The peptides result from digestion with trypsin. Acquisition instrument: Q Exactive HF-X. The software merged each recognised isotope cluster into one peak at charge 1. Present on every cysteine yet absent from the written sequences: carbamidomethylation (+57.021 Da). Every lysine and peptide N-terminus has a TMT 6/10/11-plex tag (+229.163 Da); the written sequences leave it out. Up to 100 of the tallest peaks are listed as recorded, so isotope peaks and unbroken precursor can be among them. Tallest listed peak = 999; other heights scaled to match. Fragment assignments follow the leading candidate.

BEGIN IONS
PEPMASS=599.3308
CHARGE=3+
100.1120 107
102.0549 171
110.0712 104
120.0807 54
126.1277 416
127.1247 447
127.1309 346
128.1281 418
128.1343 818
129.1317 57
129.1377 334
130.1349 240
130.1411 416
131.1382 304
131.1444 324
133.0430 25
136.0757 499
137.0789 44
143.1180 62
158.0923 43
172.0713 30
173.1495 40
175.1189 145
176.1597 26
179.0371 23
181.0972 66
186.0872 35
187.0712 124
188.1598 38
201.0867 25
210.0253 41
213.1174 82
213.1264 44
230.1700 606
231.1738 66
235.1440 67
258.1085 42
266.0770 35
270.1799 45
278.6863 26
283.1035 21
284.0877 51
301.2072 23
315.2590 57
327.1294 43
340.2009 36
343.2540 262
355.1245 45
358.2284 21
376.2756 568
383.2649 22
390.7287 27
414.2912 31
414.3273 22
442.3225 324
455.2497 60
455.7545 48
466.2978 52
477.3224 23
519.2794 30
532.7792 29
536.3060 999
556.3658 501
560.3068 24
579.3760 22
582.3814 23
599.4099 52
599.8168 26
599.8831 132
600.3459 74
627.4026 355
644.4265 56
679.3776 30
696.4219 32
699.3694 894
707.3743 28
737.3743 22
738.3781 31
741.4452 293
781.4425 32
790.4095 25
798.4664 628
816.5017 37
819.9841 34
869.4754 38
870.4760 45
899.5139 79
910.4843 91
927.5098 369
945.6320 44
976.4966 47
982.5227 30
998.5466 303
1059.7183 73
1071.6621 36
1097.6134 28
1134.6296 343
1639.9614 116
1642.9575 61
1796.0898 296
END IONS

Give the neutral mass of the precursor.
Taking the proton mass 1.00728 off the m/z and then multiplying by 3 gives 1794.971 Da.

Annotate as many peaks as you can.
376.2756 is y1, 536.3060 is y2, 699.3694 is y3, 869.4754 is y5, 343.2540 is b1, 442.3225 is b2, 556.3658 is b3, 627.4026 is b4, 741.4452 is b5, 798.4664 is b6, 927.5098 is b7, 998.5466 is b8, 1097.6134 is b9, 519.2794 is y2-NH3, 781.4425 is b6-NH3, 910.4843 is b7-NH3, 315.2590 is a1, 414.3273 is a2, 599.4099 is a4, 899.5139 is a7, 158.0923 is internal NA-CO, 172.0713 is internal NG, 186.0872 is internal NA, 187.0712 is internal GE, 201.0867 is internal EA, 258.1085 is internal GEA, 102.0549 is imm. E, 133.0430 is imm. C(cam), 136.0757 is imm. Y, 230.1700 is tag ion, 126.1277 is reporter, 127.1247 is reporter, 127.1309 is reporter, 128.1281 is reporter, 128.1343 is reporter, 129.1317 is reporter, 129.1377 is reporter, 130.1349 is reporter, 130.1411 is reporter, 131.1382 is reporter, 131.1444 is reporter, 137.0789 is imm. Y+i, 231.1738 is tag ion+i

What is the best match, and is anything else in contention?
LVNANGEAVYCK
Confidence: near certain

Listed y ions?
y1, y2, y3 and y5.

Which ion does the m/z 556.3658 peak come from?
m/z 556.3658 is due to b3, that is, the first 3 residues (LVN), charge 1+.

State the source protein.
Catalase (CAT, P04040), residues 222 to 233; number of other genes with the same peptide: 1.